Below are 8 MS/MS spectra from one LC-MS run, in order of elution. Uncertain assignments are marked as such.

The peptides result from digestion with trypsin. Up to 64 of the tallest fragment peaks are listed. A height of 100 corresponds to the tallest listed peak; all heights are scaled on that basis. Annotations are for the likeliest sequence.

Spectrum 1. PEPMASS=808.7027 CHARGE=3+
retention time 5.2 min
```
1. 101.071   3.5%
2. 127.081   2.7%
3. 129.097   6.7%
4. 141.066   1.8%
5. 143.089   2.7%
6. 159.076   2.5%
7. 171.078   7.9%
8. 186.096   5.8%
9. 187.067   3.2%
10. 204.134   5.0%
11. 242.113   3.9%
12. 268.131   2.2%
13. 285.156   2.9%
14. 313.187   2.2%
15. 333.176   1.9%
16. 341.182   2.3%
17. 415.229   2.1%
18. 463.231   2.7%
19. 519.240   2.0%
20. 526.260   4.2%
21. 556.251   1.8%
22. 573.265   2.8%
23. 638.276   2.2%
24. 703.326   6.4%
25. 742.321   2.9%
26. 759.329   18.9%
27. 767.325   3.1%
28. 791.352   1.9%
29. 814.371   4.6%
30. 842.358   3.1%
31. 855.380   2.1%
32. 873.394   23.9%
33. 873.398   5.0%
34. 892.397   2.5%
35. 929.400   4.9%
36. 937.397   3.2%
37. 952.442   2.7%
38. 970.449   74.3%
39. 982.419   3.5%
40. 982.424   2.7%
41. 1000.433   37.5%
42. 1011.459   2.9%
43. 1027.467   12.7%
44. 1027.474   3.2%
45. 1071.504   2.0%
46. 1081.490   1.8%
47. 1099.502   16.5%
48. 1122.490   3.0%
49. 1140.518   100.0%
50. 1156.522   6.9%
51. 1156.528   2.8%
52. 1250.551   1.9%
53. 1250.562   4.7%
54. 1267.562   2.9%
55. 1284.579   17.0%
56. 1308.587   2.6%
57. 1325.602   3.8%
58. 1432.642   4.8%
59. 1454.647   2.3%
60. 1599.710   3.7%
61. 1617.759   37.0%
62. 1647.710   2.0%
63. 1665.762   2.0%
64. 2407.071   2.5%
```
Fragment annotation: 204.13 y2 +GK, 333.18 y3 +E, 519.24 y5 +GE, 703.33 y7 +PS, 873.39 y9 +P(+15.99)G, 970.45 y10 +P, 1027.47 y11 +G, 1140.52 y12 +P(+15.99), 1325.60 y14 +GQ, 1665.76 y18, 573.27 b6, 759.33 b8 +GE, 929.40 b10 +P(+15.99)G, 1000.43 b11 +A, 1099.50 b12 +V, 1156.52 b13 +G, 1284.58 b14 +Q, 1454.65 b16 +P(+15.99)G, 855.38 y9-18, 952.44 y10-18, 1250.56 y13-18, 982.42 b11-18, 1081.49 b12-18, 1267.56 b14-17, 1647.71 b18-17, 159.08 a2, 1071.50 a12, 171.08 int P(+15.99)G, 242.11 int QP(+15.99), 268.13 int P(+15.99)GP, 285.16 int VGQ, 341.18 int P(+15.99)GAV, 526.26 int P(+15.99)GAVGQ, 101.07 Imm-Q
Sequence: GESGNKGEP(+15.99)GAVGQP(+15.99)GPP(+15.99)GPSGEEGK
Estimated probability: 0.75
Could also be: none close

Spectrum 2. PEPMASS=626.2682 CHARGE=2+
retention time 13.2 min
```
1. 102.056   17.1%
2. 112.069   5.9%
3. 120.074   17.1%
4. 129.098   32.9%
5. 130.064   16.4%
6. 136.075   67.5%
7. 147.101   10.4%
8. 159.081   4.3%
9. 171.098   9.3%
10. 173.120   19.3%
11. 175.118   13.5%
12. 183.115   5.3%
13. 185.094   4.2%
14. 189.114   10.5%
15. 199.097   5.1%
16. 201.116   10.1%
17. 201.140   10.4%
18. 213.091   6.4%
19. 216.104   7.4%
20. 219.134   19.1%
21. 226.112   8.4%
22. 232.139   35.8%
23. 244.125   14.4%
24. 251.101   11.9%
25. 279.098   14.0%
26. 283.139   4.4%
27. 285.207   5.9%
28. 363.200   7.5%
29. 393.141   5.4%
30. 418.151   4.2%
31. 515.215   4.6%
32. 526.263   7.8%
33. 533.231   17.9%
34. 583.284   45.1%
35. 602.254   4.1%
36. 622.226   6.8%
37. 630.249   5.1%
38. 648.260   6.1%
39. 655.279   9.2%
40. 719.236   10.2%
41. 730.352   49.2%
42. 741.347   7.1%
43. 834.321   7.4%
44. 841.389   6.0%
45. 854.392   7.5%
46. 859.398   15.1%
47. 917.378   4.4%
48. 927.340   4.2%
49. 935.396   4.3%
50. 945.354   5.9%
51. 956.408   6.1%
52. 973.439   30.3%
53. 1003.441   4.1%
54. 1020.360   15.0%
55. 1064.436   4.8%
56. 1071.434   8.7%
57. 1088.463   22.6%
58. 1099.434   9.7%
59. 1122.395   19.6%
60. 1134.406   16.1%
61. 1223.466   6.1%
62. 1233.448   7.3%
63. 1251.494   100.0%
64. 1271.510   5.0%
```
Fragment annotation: 175.12 y1 +R, 363.20 y3 +ST, 526.26 y4 +Y, 583.28 y5 +G, 730.35 y6 +F, 859.40 y7 +E, 973.44 y8 +N, 1088.46 y9 +D, 279.10 b2 +YD, 393.14 b3 +N, 283.14 y5-18^2, 841.39 y7-18, 956.41 y8-17, 1071.43 y9-17, 251.10 a2, 102.06 Imm-E, 136.08 Imm-Y
Sequence: YDNEFGYSTR
Estimated probability: 0.99
Could also be: none close
Calculated mass: 1250.5204 Da | Intensity explained: 37%

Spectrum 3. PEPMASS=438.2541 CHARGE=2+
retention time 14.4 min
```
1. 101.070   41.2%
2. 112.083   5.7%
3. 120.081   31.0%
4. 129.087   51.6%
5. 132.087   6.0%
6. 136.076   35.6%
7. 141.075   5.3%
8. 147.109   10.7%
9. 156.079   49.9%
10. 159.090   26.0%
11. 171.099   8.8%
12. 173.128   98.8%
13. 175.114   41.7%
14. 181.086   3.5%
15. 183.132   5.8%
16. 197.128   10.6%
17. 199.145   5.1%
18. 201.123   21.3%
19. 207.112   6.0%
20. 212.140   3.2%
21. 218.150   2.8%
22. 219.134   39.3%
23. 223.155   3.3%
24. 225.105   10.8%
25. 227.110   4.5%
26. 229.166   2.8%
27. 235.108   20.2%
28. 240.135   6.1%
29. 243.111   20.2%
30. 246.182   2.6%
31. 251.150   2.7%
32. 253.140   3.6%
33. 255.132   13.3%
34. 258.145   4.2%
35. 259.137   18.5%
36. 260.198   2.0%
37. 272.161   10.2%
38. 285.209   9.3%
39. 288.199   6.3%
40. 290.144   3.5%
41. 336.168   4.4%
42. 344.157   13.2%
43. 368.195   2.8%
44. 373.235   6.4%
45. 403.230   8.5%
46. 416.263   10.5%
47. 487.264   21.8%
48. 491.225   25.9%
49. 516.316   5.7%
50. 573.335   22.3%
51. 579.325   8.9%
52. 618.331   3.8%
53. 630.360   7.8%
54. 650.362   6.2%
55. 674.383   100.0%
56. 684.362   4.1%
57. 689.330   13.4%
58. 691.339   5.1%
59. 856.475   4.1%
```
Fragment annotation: 290.14 y2 +DR, 403.23 y3 +I, 516.32 y4 +L, 573.34 y5 +G, 674.38 y6 +T, 201.12 b2 +TV, 173.13 a2, 240.14 int VTG-18, 258.15 int VTG, 272.16 int TGL
Sequence: TVTGLIDR with an M+1 precursor
Estimated probability: 0.99
Could also be: none close
Calculated mass: 873.4920 Da | Intensity explained: 30%

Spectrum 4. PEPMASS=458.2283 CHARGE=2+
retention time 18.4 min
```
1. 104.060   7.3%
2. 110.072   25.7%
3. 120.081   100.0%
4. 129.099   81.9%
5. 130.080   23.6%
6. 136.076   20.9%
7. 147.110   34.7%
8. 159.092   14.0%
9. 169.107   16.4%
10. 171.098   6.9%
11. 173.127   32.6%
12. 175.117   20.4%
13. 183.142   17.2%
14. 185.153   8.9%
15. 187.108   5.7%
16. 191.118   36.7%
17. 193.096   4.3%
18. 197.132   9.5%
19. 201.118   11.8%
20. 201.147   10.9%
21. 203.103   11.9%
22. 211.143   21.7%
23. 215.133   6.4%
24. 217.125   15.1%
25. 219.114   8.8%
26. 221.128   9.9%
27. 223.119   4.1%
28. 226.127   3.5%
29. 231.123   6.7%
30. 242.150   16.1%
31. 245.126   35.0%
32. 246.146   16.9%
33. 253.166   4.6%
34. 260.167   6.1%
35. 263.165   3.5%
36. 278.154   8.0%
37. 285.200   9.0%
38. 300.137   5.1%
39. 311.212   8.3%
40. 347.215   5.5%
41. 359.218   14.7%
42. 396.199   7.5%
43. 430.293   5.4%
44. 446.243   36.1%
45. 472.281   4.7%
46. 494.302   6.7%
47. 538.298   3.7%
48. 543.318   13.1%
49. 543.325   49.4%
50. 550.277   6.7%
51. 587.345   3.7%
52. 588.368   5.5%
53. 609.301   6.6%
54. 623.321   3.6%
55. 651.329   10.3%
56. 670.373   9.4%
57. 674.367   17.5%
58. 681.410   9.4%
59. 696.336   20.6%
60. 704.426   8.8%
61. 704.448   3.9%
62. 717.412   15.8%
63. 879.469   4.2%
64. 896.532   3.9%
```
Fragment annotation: 147.11 y1 +K, 278.15 y2 +M, 446.24 y4 +PA, 609.30 y5 +Y, 696.34 y6 +S, 219.11 b2 +AF, 191.12 a2, 300.14 int PAM, 120.08 Imm-F, 136.08 Imm-Y
Sequence: AFSYPAMK with an M+1 precursor
Estimated probability: 0.75
Could also be: none close

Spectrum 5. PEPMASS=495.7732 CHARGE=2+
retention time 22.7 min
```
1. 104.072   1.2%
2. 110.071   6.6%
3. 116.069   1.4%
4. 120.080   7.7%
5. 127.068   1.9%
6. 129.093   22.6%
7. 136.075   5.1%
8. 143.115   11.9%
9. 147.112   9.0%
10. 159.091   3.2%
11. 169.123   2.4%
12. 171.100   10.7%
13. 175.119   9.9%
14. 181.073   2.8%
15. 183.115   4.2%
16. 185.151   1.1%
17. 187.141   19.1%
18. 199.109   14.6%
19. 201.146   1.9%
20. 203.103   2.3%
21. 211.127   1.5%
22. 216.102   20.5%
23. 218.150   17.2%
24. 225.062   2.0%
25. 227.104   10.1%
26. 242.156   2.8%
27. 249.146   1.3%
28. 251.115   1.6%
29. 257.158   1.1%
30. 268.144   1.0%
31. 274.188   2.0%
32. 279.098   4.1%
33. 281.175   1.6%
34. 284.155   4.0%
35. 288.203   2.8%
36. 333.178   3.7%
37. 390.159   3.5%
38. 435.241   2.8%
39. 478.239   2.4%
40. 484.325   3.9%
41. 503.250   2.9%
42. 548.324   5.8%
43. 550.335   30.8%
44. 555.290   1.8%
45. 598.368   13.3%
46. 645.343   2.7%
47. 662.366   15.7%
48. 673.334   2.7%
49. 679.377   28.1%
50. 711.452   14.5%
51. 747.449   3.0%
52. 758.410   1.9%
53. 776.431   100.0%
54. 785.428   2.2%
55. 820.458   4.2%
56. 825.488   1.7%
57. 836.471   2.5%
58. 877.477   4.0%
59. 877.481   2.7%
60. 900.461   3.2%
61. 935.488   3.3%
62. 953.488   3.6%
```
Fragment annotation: 175.12 y1 +R, 288.20 y2 +L, 435.24 y3 +M(+15.99), 548.32 y4 +L, 662.37 y5 +N, 216.10 b2 +TN, 484.33 y4-64, 598.37 y5-64, 645.34 y5-17, 711.45 y6-64
Sequence: TNINLM(+15.99)LR
Estimated probability: 0.90
Could also be: none close
Calculated mass: 989.5328 Da | Intensity explained: 19%

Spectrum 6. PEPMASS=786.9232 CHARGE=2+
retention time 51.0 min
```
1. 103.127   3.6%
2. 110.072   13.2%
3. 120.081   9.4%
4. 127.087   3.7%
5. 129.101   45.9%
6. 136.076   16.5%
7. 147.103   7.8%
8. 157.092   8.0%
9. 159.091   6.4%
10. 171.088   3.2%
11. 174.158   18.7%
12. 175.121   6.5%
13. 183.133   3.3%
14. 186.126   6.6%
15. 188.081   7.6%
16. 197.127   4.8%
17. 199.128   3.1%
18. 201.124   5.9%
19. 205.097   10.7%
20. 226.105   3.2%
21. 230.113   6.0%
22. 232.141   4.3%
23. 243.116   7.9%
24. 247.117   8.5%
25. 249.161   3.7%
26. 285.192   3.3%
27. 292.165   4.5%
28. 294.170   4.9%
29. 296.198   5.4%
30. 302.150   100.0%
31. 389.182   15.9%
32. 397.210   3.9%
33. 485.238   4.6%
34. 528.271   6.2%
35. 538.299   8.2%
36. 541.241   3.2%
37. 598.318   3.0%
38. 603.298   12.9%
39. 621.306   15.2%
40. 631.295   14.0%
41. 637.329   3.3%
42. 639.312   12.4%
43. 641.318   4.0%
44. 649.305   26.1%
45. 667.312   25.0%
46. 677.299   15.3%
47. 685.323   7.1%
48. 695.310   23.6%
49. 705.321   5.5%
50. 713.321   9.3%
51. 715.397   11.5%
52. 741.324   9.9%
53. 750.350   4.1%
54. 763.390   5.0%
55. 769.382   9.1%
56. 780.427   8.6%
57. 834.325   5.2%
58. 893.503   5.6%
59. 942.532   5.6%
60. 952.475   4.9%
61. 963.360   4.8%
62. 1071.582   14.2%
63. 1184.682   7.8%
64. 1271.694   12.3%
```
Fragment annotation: 205.10 y1 +W, 302.15 y2 +P, 389.18 y3 +S, 292.17 b2 +YK, 942.53 b8, 1071.58 b9 +E, 1271.69 b11 +IS, 296.20 int PVV, 485.24 int NQIE, 538.30 int PVVNQ, 136.08 Imm-Y, 159.09 Imm-W
Sequence: YKPVVNQIEISPW
Estimated probability: 0.99
Could also be: none close
Calculated mass: 1571.8348 Da | Intensity explained: 31%

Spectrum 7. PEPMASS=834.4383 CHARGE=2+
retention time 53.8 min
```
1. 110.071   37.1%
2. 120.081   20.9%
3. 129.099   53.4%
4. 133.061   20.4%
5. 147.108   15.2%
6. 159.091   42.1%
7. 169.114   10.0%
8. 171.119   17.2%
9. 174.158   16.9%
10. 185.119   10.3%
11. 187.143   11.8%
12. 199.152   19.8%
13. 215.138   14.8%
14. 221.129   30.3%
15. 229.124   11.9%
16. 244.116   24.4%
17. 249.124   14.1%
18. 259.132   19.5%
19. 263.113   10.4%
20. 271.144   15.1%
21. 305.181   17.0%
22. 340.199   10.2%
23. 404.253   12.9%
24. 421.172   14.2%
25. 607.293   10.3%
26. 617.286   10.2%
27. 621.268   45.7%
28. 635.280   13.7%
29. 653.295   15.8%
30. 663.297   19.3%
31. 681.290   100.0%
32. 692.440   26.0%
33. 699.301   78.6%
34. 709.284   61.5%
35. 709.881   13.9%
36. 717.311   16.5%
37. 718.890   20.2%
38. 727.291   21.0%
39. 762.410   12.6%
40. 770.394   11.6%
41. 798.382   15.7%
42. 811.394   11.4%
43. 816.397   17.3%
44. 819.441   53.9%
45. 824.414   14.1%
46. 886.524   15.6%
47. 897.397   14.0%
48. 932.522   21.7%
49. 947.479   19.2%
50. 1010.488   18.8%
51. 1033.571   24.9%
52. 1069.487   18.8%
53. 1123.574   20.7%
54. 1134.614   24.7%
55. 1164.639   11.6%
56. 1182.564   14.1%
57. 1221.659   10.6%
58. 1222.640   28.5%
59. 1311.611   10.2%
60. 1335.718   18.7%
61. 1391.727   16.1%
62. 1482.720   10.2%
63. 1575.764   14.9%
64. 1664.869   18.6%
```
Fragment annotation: 305.18 y3 +TGK, 404.25 y4 +V, 762.41 y8, 819.44 y9 +G, 932.52 y10 +I, 1033.57 y11 +T, 1134.61 y12 +T, 249.12 b2 +TF, 421.17 b4 +GD, 617.29 b6-18, 221.13 a2, 120.08 Imm-F
Sequence: TFGDLTTIGGAMVVTGK
Estimated probability: 0.99
Could also be: none close
Calculated mass: 1666.8600 Da | Intensity explained: 19%

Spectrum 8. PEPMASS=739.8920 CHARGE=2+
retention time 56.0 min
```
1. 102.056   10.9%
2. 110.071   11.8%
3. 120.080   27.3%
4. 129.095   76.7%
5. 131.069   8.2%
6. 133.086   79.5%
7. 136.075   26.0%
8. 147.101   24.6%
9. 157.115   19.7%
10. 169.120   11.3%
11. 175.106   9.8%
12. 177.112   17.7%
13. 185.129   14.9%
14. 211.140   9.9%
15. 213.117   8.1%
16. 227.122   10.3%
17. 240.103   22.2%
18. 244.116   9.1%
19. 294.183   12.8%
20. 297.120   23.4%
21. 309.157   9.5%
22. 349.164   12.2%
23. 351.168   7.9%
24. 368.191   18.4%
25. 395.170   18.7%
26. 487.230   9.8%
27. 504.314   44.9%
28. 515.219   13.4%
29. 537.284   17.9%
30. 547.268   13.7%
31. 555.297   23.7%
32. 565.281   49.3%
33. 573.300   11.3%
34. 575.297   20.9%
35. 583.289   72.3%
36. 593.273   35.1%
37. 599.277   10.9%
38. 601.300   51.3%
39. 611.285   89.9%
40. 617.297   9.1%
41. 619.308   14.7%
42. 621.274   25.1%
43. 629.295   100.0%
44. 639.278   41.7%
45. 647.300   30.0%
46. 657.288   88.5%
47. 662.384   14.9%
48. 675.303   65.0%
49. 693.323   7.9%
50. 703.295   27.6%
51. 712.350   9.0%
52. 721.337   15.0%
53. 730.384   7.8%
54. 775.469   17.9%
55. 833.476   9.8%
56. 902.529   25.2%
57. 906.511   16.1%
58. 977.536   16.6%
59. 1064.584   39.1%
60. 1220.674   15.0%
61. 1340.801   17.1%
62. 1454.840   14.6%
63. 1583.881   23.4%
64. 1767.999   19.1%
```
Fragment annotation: 294.18 y2 +FK, 504.31 y4 +PL, 662.38 y6 +SA, 775.47 y7 +L, 906.51 y8 +M, 977.54 y9 +A, 1064.58 y10 +S, 1220.67 y12 +GV, 703.30 b7, 297.12 b3-18, 102.06 a1, 730.38 precursor-18^2, 120.08 Imm-F
Sequence: EQGVSAMLSAPLFK with an M+1 precursor
Estimated probability: 0.99
Could also be: none close
Calculated mass: 1476.7647 Da | Intensity explained: 17%